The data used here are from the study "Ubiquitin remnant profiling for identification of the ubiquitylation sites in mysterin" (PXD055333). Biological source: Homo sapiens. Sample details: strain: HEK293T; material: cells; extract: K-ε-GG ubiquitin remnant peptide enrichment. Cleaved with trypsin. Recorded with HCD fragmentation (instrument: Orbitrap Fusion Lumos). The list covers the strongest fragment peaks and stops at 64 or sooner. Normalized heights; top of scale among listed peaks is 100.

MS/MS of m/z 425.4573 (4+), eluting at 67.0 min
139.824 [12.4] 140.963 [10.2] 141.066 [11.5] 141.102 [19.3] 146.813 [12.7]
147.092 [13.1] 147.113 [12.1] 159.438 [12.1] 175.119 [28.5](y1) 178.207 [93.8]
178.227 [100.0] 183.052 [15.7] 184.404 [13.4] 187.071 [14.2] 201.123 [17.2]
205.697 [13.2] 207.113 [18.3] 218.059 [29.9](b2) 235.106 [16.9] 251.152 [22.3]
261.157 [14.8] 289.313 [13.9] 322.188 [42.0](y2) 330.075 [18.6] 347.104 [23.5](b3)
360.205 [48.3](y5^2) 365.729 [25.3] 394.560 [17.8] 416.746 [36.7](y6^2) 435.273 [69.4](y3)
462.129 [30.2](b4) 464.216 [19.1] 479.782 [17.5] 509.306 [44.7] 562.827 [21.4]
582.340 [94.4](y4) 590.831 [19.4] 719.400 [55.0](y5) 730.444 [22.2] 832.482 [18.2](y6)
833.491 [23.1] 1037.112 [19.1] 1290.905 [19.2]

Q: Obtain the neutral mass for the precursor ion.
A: The neutral mass is 1697.800 Da, from (m/z − 1.00728) × 4.

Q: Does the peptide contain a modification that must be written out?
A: The answer is yes: carbamidomethylation on C1 and a diglycine remnant of ubiquitin on K6.

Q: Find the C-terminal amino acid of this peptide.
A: Arginine, R.

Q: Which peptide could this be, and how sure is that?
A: C[Carbamidomethyl]GEDYK[GG]LHFIFR (0.99)

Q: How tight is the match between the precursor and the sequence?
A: Theoretical m/z = 425.4569, thus error = +1.0 ppm.